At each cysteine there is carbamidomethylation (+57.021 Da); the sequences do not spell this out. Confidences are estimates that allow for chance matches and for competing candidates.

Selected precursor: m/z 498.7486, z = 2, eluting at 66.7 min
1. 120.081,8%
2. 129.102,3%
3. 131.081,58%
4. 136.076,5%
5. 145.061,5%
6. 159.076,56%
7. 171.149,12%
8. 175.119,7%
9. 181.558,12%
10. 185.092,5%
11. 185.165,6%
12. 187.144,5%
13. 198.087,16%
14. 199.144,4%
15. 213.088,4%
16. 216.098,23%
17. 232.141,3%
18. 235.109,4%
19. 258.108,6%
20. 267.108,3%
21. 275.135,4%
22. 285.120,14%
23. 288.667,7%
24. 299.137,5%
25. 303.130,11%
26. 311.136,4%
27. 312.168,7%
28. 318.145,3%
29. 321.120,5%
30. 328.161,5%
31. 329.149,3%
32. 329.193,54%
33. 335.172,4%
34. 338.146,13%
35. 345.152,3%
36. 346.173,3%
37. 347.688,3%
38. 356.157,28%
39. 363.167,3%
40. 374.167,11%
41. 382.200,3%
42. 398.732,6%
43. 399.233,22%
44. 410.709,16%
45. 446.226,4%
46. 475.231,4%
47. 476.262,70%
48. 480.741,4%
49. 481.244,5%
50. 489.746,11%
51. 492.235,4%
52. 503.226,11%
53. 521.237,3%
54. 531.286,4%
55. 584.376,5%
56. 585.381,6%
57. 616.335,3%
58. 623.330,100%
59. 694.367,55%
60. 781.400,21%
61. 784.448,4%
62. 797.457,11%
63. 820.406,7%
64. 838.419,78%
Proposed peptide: SAGSAFFPGR (0.99)
Elemental formula: C45H65N13O13
Monoisotopic mass: 995.4825 Da
Error: +0.2 ppm
Cleavages seen: 8 of 9
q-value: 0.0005
Protein match: Phenylalanine--tRNA ligase beta subunit (Farsb, Q9WUA2)
Position in protein: 538-547
Taxon: Mus musculus
Measured neutral mass: 995.483 Da
Specificity: one end was not made by the enzyme
Residues whose order the peaks leave open: S1-A2
Fragment ions: {"175.119": "y1", "232.141": "y2", "329.193": "y3", "476.262": "y4", "623.330": "y5", "312.168": "y5^2+", "694.367": "y6", "347.688": "y6^2+", "781.400": "y7", "838.419": "y8", "159.076": "b2", "216.098": "b3", "303.130": "b4", "374.167": "b5", "521.237": "b6", "382.200": "y7-18^2+", "820.406": "y8-18", "410.709": "y8-18^2+", "446.226": "y9-18^2+", "198.087": "b3-18", "285.120": "b4-18", "356.157": "b5-18", "503.226": "b6-18", "131.081": "a2", "275.135": "a4", "346.173": "a5", "489.746": "precursor-18^2+", "145.061": "GS internal", "363.167": "GSAF internal", "120.081": "immonium F"}

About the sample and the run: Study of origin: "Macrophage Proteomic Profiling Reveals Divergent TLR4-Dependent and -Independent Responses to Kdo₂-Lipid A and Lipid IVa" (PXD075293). Material from Mus musculus was analysed. Immortalized mouse bone-marrow-derived macrophages were stimulated with hexa-acylated Kdo2-lipid A or tetra-acylated lipid IVa extracellularly, by transfection, or by Pam3CSK4 priming followed by transfection (non-canonical inflammasome stimulation), and profiled by label-free proteomics. These runs are a pilot comparing acyloxyacyl hydrolase (AOAH) knockout and wild-type macrophages under double stimulation with Kdo2-lipid A. Sample details: strain: immortalized bone-marrow-derived macrophages (iBMDM); material: cells; genotype: wild type; treatment: Pam3CSK4 priming then transfected Kdo2-lipid A (double stimulation); time: 6 h priming then 24 h transfection. The digestion used trypsin. MS2 spectra: HCD, acquired on LTQ Orbitrap Elite.